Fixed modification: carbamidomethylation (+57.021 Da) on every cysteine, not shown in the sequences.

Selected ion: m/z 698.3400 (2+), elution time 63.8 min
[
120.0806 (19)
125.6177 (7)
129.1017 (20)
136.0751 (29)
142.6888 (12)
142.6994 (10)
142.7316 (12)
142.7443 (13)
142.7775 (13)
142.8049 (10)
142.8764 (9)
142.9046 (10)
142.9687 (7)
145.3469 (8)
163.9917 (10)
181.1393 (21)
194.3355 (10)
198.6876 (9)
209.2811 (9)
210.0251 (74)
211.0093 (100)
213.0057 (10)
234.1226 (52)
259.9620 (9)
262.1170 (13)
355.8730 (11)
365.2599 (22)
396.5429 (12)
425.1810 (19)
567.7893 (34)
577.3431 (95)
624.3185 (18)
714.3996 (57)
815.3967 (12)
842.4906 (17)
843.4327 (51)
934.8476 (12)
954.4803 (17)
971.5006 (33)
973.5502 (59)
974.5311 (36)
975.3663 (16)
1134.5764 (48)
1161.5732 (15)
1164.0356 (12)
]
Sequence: NFYQEHPDLAR[Label:13C(6)], 99%
Molecular formula: C56[13C]6H88N18O19; Precursor error: -1.4 ppm; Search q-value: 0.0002; Protein match: Probable ATP-dependent RNA helicase DDX5 (DDX5, P17844); Residues: 57-67; Species: Homo sapiens; Measured neutral mass: 1394.665 Da; Stretches of unproven order: N1-F2, P7-D8, L9-A10
Identified fragments: 181.1393 y1+ +R[Label:13C(6)], 365.2599 y3+ +LA, 577.3431 y5+ +PD, 714.3996 y6+ +H, 843.4327 y7+ +E, 971.5006 y8+ +Q, 1134.5764 y9+ +Y, 567.7893 y9++, 262.1170 b2+ +NF, 425.1810 b3+ +Y, 954.4803 y8-NH3+, 234.1226 a2+, 120.0806 imm F, 136.0751 imm Y

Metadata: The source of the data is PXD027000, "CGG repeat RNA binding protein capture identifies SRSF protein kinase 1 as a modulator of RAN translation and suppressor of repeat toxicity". Sample source (organism): Homo sapiens. Recorded for this sample: strain: HEK293T; material: cells; extract: FLAG pull-down of PP7-tagged RNA. The digesting enzyme was trypsin. Peptides were fragmented with HCD and the spectra were recorded on Orbitrap Fusion.